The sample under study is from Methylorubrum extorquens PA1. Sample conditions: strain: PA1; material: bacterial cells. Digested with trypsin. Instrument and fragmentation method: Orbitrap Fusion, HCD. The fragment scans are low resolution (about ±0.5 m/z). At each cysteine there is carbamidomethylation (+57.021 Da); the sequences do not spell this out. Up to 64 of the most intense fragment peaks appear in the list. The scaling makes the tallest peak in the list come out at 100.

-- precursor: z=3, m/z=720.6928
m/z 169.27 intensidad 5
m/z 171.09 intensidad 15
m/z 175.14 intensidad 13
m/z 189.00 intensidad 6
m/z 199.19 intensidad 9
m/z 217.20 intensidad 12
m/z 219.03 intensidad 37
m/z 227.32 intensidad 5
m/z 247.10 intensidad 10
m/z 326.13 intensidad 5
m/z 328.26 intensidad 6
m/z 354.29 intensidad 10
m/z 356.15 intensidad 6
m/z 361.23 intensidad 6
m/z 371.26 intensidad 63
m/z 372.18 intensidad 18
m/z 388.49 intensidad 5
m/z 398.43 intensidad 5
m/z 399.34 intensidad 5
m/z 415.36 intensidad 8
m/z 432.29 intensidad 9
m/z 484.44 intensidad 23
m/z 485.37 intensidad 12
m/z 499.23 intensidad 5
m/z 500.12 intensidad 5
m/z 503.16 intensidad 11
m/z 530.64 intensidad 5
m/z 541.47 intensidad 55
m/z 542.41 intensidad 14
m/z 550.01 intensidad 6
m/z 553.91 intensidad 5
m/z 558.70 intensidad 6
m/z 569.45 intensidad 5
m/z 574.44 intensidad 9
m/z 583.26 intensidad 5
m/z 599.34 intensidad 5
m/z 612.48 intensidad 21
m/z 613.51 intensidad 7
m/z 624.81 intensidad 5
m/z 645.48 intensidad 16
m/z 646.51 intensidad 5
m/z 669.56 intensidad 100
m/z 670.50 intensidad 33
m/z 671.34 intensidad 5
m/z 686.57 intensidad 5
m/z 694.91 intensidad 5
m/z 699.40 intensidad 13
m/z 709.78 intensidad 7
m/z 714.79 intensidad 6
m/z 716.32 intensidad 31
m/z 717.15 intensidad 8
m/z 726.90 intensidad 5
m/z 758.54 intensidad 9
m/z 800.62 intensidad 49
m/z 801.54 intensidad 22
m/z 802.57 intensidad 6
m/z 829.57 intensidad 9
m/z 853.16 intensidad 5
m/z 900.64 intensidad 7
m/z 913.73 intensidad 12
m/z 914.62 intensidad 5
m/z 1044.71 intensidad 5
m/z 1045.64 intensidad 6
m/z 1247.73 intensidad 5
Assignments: 669.56 -> y7; 371.26 -> y3; 541.47 -> y5; 800.62 -> y8; 219.03 -> a2; 670.50 -> y7 iso1; 484.44 -> y4; 801.54 -> y8 iso1; 612.48 -> y6; 372.18 -> y3 iso1; 645.48 -> b8; 542.41 -> y5 iso1; 175.14 -> y1; 913.73 -> y9; 503.16 -> b6; 354.29 -> y3-NH3; 247.10 -> b2; 432.29 -> b5; 574.44 -> b7; 829.57 -> b10 or y17^2+; 758.54 -> b9 or y15^2+; 613.51 -> y6 iso1; 361.23 -> b4; 646.51 -> b8 iso1; 914.62 -> y9 iso1; 1247.73 -> b14
First choice: DMGGAAAALAAAEM(+15.99)IMGAGLPVR
Posterior probability: 0.98
Competing matches: none in contention
Mods: oxidation on M14; Chemical formula: C90H154N26O29S3; Explained intensity: 68%; Bonds covered: 14 of 22